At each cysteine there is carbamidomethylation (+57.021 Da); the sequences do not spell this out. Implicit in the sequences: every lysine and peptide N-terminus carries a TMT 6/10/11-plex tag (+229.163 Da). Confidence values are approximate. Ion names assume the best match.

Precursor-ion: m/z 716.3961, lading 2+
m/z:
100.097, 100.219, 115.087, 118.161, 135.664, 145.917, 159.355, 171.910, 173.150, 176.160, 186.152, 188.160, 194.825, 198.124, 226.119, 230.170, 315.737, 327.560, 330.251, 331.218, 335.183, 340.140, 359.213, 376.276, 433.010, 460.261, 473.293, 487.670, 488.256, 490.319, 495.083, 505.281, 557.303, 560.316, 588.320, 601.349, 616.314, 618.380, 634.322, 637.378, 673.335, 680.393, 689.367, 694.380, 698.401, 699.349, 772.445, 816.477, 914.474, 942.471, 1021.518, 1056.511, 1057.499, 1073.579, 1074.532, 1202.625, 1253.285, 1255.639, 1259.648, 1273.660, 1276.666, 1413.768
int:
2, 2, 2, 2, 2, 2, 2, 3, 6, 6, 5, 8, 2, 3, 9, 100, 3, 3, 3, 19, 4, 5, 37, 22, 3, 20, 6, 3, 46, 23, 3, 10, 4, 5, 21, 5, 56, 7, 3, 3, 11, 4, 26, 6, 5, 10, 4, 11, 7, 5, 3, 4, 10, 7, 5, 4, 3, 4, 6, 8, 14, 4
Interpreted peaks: [(376.276, "y1 +K"), (490.319, "y2 +N"), (618.380, "y3 +Q"), (816.477, "y5 +TP"), (1073.579, "y7 +EQ"), (359.213, "b1 +E"), (488.256, "b2 +E"), (616.314, "b3 +Q"), (942.471, "b6 +TPQ"), (1056.511, "b7 +N"), (473.293, "y2-NH3"), (601.349, "y3-NH3"), (698.401, "y4-NH3"), (699.349, "b4-H2O"), (331.218, "a1"), (460.261, "a2"), (588.320, "a3"), (914.474, "a6"), (198.124, "int(PQ-CO)"), (226.119, "int(PQ)"), (230.170, "tag ion")]
Putative IDs:
* EEQTPQNK (confidence 0.99)
Modifications: only the fixed ones
Mass error: +0.4 ppm
Share of listed intensity explained: 67%
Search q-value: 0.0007
Source protein: L-lactate dehydrogenase A chain (LDHA, P00338)
Organism: Homo sapiens

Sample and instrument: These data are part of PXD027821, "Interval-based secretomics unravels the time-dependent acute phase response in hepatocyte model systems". The sample comes from Homo sapiens. Sample conditions: material: secretome (cell culture supernatant). Enzymatic digestion was performed using trypsin. The spectra were recorded on Q Exactive.